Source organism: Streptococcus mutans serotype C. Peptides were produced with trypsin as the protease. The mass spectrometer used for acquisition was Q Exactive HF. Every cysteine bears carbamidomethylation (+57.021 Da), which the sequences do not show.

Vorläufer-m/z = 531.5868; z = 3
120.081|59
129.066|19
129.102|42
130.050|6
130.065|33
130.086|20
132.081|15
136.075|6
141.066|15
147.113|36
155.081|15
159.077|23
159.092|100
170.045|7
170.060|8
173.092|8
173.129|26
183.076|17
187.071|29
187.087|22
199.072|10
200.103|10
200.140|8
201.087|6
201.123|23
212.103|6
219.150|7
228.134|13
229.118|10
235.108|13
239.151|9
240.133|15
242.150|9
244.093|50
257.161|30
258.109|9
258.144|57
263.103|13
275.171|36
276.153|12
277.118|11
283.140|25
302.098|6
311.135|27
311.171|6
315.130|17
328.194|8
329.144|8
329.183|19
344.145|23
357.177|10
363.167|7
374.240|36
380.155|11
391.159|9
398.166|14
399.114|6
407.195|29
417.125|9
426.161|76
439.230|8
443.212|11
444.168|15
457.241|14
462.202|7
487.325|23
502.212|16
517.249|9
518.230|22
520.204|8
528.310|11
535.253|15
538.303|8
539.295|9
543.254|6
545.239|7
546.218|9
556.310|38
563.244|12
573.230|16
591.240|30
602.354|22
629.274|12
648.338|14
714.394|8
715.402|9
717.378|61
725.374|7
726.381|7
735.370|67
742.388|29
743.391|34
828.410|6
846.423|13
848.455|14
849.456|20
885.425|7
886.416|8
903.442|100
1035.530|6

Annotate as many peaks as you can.
147.113  y_1 +K
275.171  y_2 +Q
374.240  y_3 +V
487.325  y_4 +L
602.354  y_5 +D
717.378  y_6 +D
846.423  y_7 +E
903.442  y_8 +G
201.087  b_2 +EA
258.109  b_3 +G
329.144  b_4 +A
444.168  b_5 +D
591.240  b_6 +F
129.102  y_1-H2O
130.086  y_1-NH3
257.161  y_2-H2O
258.144  y_2-NH3
828.410  y_7-H2O
885.425  y_8-H2O
886.416  y_8-NH3
183.076  b_2-H2O
311.135  b_4-H2O
426.161  b_5-H2O
573.230  b_6-H2O
173.092  a_2
563.244  a_6
200.103  int. AGA
244.093  int. GAD
302.098  int. GED
315.130  int. AGAD
344.145  int. DDL
391.159  int. GADF
417.125  int. GEDD
443.212  int. DDLV
120.081  immonium F

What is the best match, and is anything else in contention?
1. EAGADFVGEDDLVQK - very high
Likely also present: KAQEVWLSLQMEK, charge 3, m/z 530.62; its peaks: b_2 200.140, y_2 276.153, y_3 407.195, b_4 457.241, y_4 535.253, b_5 556.310, y_5 648.338, y_6 735.370, b_6 742.388, y_7 848.455